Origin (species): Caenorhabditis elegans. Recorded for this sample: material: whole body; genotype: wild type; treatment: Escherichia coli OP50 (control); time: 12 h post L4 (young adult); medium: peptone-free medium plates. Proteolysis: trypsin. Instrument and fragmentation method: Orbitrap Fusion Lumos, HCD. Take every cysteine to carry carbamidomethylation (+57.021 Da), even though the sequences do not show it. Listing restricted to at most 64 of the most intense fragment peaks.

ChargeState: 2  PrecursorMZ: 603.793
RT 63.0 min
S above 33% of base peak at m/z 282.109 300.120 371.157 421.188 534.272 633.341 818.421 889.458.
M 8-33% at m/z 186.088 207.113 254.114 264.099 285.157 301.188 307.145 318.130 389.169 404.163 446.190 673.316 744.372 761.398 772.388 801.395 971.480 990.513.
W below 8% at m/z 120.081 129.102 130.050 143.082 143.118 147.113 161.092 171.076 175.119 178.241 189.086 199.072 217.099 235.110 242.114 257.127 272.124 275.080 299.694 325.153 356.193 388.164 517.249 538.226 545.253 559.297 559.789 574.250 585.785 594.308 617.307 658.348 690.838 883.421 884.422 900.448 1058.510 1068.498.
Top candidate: (+42.01)-SSTAGQVINCK (99%)
Modifications: acetylation on the N-terminus
Molecular formula: C48H83N15O19S
Theoretical neutral mass: 1205.5710 Da
Share of listed intensity explained: 72%
Bond coverage: 10 of 10
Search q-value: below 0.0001
From protein: Alcohol dehydrogenase class-3 (adh-5, Q17335)
Protein positions: 2-12
Peak assignments: 818.421 [y7]; 300.120 [b3-H2O]; 421.188 [y3]; 534.272 [y4]; 371.157 [b4-H2O]; 889.458 [y8]; 633.341 [y5]; 307.145 [y2]; 389.169 [b4]; 318.130 [b3]; 761.398 [y6]; 404.163 [y3-NH3]; 801.395 [y7-NH3]; 673.316 [b7]; 446.190 [b5]; 285.157 [int. GQV]; 744.372 [y6-NH3]; 990.513 [y9]; 186.088 [int. GQ]; 199.072 [b2-H2O]; 147.113 [y1]; 356.193 [int. AGQV]; 574.250 [b6]; 189.086 [a2]; 275.080 [int. NC]; 388.164 [int. INC]; 129.102 [y1-H2O]; 517.249 [y4-NH3]; 900.448 [b9]; 130.050 [b1]; 884.422 [b9-NH3 13C]; 257.127 [int. AGQ]; 883.421 [b9-NH3]